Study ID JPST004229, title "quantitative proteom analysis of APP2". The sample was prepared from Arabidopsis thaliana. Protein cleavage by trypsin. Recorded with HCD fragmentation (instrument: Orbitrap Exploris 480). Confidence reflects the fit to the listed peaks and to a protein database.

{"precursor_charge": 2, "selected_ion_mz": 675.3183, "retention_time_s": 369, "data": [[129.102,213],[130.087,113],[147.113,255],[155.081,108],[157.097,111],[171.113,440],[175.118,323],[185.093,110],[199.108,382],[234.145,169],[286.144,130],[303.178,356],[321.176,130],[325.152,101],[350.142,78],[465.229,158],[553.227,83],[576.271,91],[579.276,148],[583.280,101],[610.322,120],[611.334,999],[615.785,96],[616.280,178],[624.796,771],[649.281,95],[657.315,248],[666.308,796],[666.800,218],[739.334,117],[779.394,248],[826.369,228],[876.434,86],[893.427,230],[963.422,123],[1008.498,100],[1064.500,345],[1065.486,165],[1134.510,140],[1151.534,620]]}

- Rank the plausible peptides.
  TPSGNNLSNGSSSK
Conf.: 0.99

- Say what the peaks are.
  129.102 y1-18, 130.087 y1-17, 147.113 y1, 157.097 int. PS-28, 171.113 a2, 185.093 int. PS, 199.108 b2, 234.145 y2, 286.144 b3, 321.176 y3, 325.152 b4-18, 465.229 y5, 576.271 y12^2, 579.276 y6, 615.785 y13-18^2, 616.280 y13-17^2, 624.796 y13^2, 649.281 y7-17, 666.308 y7, 666.800 p-17^2, 779.394 y8, 893.427 y9, 1064.500 y11, 1134.510 y12-17, 1151.534 y12

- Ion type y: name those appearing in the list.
  y1, y2, y3, y5, y6, y7, y8, y9, y11, y12 and y13.

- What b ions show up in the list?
  b2 and b3.

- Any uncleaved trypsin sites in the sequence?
  No site was missed.